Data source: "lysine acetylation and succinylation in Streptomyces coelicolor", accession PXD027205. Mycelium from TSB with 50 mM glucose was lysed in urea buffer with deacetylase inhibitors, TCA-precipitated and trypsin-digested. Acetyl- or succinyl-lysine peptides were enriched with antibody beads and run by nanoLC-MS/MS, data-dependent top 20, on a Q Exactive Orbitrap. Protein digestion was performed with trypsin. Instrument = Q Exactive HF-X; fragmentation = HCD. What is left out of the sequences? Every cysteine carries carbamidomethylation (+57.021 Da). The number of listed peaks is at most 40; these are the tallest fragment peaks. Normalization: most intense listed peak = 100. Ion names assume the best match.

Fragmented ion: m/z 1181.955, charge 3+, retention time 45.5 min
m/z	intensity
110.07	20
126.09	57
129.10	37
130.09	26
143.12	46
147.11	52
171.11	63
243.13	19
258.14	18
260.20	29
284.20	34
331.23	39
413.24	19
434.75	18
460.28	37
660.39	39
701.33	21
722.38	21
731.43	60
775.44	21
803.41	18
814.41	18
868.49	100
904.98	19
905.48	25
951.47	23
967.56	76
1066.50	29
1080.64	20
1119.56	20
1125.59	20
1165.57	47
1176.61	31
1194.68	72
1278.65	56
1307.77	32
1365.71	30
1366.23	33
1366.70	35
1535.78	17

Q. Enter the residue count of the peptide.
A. A total of 33 residues.

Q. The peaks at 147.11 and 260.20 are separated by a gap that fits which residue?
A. Between the peaks lies a gap of 113.09, matching leucine or isoleucine (L/I), for which the residue mass is 113.08.

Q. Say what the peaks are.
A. 868.49 is y8; 967.56 is y9; 1194.68 is y11; 171.11 is b2; 731.43 is y7; 126.09 is imm K(ac)-NH3; 1278.65 is b12; 147.11 is y1; 1165.57 is b11; 143.12 is a2; 660.39 is y6; 331.23 is y3; 460.28 is y4; 129.10 is y1-H2O; 284.20 is b3; 1307.77 is y12; 260.20 is y2; 1066.50 is b10; 130.09 is y1-NH3; 905.48 is y17++ iso1; 951.47 is b9; 775.44 is y14++; 701.33 is b7; 1080.64 is y10; 110.07 is imm H; 904.98 is y17++; 243.13 is internal LE; 413.24 is b4; 434.75 is y8++; 814.41 is b8; 258.14 is internal SK(+42.01); 1535.78 is b14

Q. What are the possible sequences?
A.
1. AVLECAGIHDVLSK(+42.01)SLGSDNQINIVHATVEALK | 0.99

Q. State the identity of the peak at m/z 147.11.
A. m/z 147.11, ion y1, the last residue (K), charge 1+.

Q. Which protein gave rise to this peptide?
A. Small ribosomal subunit protein uS5 (rpsE, P46790), residues 136 to 168.

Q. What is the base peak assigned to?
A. That peak, m/z 868.49, is y8: the last 8 residues (HATVEALK), charge 1+.